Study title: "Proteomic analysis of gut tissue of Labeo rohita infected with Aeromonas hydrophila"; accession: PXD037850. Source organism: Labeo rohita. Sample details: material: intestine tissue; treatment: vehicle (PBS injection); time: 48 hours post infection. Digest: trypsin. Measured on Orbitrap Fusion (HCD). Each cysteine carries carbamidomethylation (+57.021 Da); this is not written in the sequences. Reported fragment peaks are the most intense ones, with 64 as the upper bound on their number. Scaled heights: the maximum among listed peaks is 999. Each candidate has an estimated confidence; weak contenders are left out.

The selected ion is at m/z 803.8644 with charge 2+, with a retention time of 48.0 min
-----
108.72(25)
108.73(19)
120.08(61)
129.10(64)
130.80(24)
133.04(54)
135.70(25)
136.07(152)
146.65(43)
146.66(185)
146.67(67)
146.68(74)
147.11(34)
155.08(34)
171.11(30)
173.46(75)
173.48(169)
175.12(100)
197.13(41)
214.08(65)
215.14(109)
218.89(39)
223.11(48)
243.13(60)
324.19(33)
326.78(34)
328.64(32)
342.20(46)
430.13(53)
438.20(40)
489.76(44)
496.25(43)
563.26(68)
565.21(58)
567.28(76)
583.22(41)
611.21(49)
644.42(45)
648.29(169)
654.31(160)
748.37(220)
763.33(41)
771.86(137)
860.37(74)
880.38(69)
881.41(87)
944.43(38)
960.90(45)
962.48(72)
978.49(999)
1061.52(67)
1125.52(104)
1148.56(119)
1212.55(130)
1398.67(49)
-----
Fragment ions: 175.12 (y1 +R), 496.25 (y4 +GYT), 567.28 (y5 +A), 654.31 (y6 +S), 978.49 (y9 +PNL), 1125.52 (y10 +M(ox)), 563.26 (y10++), 1212.55 (y11 +S), 1061.52 (y10-CH4SO), 1148.56 (y11-CH4SO), 214.08 (b3-H2O), 771.86 (p-CH4SO++), 136.07 (Y immonium)
Interpretation: GSSYSM(ox)PNLSAGYTR
Certainty: very high
Other candidates: none in contention
PTMs: oxidation on M6 | Theoretical neutral mass: 1605.7093 Da | Intensity explained: 46% | Bond coverage: 7 of 14 | Precursor neutral mass: 1605.714 Da | Order not fixed by the main ion series: G1-Y4, P7-L9, G12-T14